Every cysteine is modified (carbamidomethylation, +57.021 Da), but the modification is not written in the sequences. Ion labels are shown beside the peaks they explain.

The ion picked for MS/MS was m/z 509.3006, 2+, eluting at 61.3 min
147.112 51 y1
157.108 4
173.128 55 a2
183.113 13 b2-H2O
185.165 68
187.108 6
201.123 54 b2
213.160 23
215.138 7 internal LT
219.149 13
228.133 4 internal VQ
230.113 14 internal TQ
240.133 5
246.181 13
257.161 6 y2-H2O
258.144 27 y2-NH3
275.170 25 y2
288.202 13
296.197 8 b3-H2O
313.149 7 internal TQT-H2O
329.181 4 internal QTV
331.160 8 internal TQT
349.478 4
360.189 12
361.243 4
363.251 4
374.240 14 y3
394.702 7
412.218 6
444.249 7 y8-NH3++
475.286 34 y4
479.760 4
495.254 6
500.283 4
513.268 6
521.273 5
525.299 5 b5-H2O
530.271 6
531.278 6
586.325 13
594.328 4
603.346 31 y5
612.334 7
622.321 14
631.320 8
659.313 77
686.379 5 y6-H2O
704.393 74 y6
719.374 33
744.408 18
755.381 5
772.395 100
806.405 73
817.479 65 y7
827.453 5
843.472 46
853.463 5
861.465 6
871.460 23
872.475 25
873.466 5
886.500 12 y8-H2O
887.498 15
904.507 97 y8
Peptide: ISLTQTVQK (prob. 99%)
Elemental formula: C44H80N12O15 | Theoretical neutral mass: 1016.5866 Da | Bond coverage: 8 of 8 | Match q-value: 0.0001 | Source protein: Selenide, water dikinase (selD, Q6MK42) | Species: Bdellovibrio bacteriovorus | Observed mass: 1016.587 Da | Order not shown by the fragments: none
Probably mixed in: RPFEELVK/2 at m/z 509.29, with 246.181 (y2) | 530.271 (b4) | 659.313 (b5) | 772.395 (b6) | 861.465 (y7) | 871.460 (b7)

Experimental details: Sample conditions: organism: Bdellovibrio bacteriovorus; material: cells; extract: whole cell extract; method: Q Exactive, HCD, 120 min gradient. Protein cleavage by trypsin. Precursor fragmentation: HCD.